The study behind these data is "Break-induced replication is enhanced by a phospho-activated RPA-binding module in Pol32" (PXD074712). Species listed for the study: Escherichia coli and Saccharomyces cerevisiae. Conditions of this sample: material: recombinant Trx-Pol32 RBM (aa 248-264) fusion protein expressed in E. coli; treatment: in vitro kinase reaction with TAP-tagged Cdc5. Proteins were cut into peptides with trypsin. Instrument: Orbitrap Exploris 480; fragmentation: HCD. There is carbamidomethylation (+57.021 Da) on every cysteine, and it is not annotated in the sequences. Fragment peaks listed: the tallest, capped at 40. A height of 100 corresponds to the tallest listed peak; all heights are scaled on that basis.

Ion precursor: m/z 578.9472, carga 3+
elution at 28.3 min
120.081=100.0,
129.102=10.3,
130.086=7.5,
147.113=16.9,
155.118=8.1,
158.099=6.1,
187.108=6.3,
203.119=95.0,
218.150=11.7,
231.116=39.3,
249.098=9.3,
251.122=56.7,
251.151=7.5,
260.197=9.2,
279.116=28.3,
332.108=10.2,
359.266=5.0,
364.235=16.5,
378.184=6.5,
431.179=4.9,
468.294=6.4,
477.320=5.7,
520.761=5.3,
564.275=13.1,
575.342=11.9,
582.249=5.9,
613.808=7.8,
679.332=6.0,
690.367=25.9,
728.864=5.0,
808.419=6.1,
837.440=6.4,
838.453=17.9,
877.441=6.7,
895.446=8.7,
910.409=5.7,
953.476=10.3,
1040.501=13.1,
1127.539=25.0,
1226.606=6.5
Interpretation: FMVMVSSN[+0.9840]GGQQHIAK (secure, 99%)
Modified residues: deamidation on N8
Calculated monoisotopic mass: 1733.8229 Da
Matched intensity: 77%
Bonds covered: 10 of 15
Taxon: Escherichia coli
Measured neutral mass: 1733.820 Da
What each peak is: 120.081 -> imm. F; 129.102 -> y1-H2O; 130.086 -> y1-NH3; 147.113 -> y1; 187.108 -> int(VS); 203.119 -> int(MV-CO); 218.150 -> y2; 231.116 -> int(MV); 251.122 -> a2; 251.151 -> int(HI); 279.116 -> b2; 378.184 -> b3; 468.294 -> y4; 520.761 -> y10^2; 564.275 -> y11^2; 613.808 -> y12^2; 679.332 -> y13^2; 728.864 -> y14^2; 838.453 -> y8; 953.476 -> y9; 1040.501 -> y10; 1127.539 -> y11; 1226.606 -> y12